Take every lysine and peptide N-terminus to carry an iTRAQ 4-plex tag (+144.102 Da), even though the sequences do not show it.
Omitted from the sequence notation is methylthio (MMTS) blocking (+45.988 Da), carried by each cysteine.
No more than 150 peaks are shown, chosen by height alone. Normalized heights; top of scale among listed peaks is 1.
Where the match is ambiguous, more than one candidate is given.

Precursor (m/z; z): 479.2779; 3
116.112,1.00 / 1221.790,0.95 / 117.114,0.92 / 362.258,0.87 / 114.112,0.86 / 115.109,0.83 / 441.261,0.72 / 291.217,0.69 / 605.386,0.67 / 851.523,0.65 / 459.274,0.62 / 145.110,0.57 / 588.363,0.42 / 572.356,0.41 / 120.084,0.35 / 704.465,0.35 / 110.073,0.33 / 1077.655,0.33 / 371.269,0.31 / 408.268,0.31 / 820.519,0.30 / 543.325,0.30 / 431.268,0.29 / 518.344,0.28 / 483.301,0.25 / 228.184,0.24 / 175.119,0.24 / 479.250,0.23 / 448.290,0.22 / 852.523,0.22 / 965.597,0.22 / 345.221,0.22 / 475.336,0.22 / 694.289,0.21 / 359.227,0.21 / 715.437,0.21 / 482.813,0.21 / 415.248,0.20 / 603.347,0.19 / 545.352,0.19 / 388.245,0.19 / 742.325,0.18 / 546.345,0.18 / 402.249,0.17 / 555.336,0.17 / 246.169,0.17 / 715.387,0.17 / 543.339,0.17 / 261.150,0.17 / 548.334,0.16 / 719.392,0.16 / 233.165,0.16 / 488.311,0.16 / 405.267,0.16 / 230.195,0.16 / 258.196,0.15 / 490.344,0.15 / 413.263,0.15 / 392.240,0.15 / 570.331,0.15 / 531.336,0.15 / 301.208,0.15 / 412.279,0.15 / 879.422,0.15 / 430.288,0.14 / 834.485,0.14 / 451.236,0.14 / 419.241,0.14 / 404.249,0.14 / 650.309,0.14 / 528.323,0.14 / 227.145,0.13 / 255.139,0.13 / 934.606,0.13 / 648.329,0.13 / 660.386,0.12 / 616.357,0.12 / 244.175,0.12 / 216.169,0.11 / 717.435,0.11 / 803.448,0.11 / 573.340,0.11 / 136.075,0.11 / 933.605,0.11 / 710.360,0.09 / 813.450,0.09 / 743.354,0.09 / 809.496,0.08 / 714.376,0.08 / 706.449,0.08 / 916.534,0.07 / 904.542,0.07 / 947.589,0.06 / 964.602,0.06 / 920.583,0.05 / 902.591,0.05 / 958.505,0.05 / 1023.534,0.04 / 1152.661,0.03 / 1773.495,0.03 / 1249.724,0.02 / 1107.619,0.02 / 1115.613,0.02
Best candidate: VNTLM(ox)NQIAK
Match probability: 0.99
Modifications: oxidation on M5; Calculated monoisotopic mass: 1434.8108 Da; Precursor error: +0.7 ppm; Intensity explained: 37%; Cleavages seen: 7 of 9; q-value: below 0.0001; Source protein: Cytochrome C552 (DN052_11970, A0A2W1K3C0); Location: 204-213; Taxon: Acidithiobacillus ferrooxidans; Residues whose order the peaks leave open: N2-T3, N6-Q7
Assignments: 114.112: tag reporter | 115.109: tag reporter | 116.112: tag reporter | 117.114: tag reporter | 145.110: whole tag | 244.175: b1 | 291.217: y1 | 345.221: y2-17 | 359.227: y5(2+) | 362.258: y2 | 431.268: a3 | 441.261: b3-18 | 459.274: b3 | 475.336: y3 | 555.336: b4-17 | 572.356: b4 | 717.435: y5 | 719.392: b5

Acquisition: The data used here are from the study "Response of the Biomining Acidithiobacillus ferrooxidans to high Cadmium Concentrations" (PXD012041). Sample organism: Acidithiobacillus ferrooxidans ATCC 53993. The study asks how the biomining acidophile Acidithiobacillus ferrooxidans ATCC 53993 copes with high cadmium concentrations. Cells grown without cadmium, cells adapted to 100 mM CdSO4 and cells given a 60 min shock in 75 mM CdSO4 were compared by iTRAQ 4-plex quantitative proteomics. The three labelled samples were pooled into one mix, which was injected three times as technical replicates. Sample conditions: strain: ATCC 53993; material: cells; itraq mix: control (114), adapted to 100 mM CdSO4 (115), 60 min shock in 75 mM CdSO4 (116). The protein sample was treated with trypsin for digestion. The mass spectrometer was TripleTOF 5600.